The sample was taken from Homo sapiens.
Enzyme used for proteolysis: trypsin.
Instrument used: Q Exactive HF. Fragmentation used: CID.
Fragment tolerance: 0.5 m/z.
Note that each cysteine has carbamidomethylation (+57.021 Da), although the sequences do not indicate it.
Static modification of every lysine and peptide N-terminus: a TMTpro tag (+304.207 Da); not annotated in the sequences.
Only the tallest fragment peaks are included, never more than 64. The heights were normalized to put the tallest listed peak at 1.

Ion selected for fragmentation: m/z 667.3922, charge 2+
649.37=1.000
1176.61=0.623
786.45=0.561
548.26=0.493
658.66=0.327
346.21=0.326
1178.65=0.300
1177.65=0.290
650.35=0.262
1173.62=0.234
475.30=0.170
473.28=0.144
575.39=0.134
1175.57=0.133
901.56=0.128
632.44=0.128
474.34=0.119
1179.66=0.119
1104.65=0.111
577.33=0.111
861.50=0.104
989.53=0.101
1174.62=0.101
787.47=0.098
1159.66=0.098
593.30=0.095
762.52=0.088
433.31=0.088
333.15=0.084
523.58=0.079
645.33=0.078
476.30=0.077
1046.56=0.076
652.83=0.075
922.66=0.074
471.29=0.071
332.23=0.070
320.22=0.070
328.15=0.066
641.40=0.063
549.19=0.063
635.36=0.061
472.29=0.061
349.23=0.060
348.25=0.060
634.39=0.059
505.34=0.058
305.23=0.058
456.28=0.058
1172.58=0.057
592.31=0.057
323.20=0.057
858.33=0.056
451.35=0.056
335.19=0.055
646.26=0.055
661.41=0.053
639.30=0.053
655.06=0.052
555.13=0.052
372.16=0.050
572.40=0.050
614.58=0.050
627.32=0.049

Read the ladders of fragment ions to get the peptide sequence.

Precursor (2+) at m/z 667.3922: neutral mass 1332.770 Da.

y-ion series, C-terminus onward, starting at 19.018 (water plus a proton):
y? 473.28: +454.26 = residues left unassigned
y? 572.40: +99.12 = V
y? 786.45: +214.05 = possibly D + V, or L/I + T
y? 901.56: +115.11 = D
Mass difference, last y ion to MH+: 432.22 = Q with the terminal +304.21

The b-ion series, read from the N-terminus, with a start of 1.007 (one proton):
b1 433.31: +432.30 = Q with the terminal +304.21
b2 548.26: +114.95 = D
b3 661.41: +113.15 = L/I
b4 762.52: +101.11 = T
b5 861.50: +98.98 = V
b6 989.53: +128.03 = Q
b7 1046.56: +57.03 = G
b8 1159.66: +113.10 = L/I
Remainder from the last b ion to MH+ minus water: 156.11 = R

The spectrum is assigned to QDLTVQGIR, calculated mass 1332.769 Da. The steps do not tell L from I, so the letters chosen there are not shown by the ladders.

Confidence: 99%
Fragment annotation: 433.31 (b1); 451.35 (y8++); 456.28 (y4-NH3); 473.28 (y4); 548.26 (b2); 549.19 (b2 13C); 572.40 (y5); 658.66 (precursor-H2O++); 661.41 (b3); 762.52 (b4); 786.45 (y7); 787.47 (y7 13C); 861.50 (b5); 901.56 (y8); 989.53 (b6); 1046.56 (b7); 1159.66 (b8)